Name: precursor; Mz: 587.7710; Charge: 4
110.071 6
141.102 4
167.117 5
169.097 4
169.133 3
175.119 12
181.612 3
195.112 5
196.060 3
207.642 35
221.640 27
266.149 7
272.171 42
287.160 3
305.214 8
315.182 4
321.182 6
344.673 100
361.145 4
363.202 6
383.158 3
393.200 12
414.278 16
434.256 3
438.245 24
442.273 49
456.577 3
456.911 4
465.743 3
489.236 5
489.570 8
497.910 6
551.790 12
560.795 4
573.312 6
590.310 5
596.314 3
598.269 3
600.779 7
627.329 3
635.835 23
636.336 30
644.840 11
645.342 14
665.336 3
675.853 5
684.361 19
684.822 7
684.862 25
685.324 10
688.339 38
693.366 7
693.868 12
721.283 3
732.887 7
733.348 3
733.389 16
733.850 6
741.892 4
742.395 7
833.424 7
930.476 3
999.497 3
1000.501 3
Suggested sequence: (tmtpro)-HMDPPPAPVQDRS(ph)PS(ph)PR 0.99
Mods: a TMTpro tag on the N-terminus, phosphorylation on S13 and phosphorylation on S15
Elemental formula: C88[13C]7H153N27[15N]2O34P2S
Calculated mass: 2347.0506 Da
Mass error: +1.8 ppm
Bonds covered: 6 of 16
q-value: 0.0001
Protein match: Microtubule-associated protein 1B (MAP1B, P46821)
Protein's organism: Homo sapiens
Neutral mass: 2347.055 Da
Residues whose order the peaks leave open: P5-S15
Fragment ions:
175.119	y1
272.171	y2
442.273	b1
221.640	b1++
573.312	b2
287.160	b2++
688.339	b3
344.673	b3++
393.200	b4++
438.245	y4-H3PO4
600.779	y10-H3PO4++
684.822	y12-H3PO4++
733.348	y13-H3PO4++
414.278	a1
141.102	int. PA-CO
167.117	int. PP-CO
169.097	int. PA
195.112	int. PP
266.149	int. PPA
363.202	int. PPPA
596.314	int. PVQDR
110.071	imm. H
305.214	tag ion
685.324	y12-H3PO4++ isotope
733.850	y13-H3PO4++ isotope

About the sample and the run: Species sampled: Homo sapiens. Sample details: strain: RPE1; material: cells; tmt mix: wild type and Cdh1 mutant, barasertib and untreated. The digestion used trypsin. The fragmentation method was HCD, and the measurements were made on Orbitrap Eclipse.